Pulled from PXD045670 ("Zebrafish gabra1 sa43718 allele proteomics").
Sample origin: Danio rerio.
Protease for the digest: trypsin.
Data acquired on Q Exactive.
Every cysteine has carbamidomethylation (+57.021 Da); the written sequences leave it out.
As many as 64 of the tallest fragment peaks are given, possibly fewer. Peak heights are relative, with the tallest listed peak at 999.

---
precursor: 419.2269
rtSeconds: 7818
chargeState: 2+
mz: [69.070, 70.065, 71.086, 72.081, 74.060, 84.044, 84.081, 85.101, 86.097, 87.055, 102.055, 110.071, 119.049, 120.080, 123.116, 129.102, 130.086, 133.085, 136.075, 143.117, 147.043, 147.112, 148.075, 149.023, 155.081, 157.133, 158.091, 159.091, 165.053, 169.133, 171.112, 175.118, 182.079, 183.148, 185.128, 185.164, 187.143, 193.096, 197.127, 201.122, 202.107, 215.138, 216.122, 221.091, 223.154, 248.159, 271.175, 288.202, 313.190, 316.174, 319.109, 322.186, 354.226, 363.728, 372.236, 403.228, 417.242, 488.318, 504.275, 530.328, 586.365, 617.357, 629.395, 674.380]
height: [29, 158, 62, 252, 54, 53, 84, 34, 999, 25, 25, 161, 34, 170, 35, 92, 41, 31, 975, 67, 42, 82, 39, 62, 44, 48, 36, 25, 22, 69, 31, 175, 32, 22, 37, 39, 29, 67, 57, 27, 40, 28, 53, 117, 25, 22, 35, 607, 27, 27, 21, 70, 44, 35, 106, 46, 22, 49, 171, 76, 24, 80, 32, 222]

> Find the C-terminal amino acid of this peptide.
That is arginine (R).

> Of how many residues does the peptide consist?
7 residues long.

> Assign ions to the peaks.
175.118: y1 | 288.202: y2 | 403.228: y3 | 504.275: y4 | 617.357: y5 | 674.380: y6 | 221.091: b2 | 158.091: y1-NH3 | 271.175: y2-NH3 | 193.096: a2 | 143.117: int GI-CO | 171.112: int GI | 187.143: int IT-CO | 197.127: int IT-H2O | 215.138: int IT | 74.060: Imm-T | 86.097: Imm-L/I | 136.075: Imm-Y

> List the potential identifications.
YGITDLR
Posterior probability: 0.99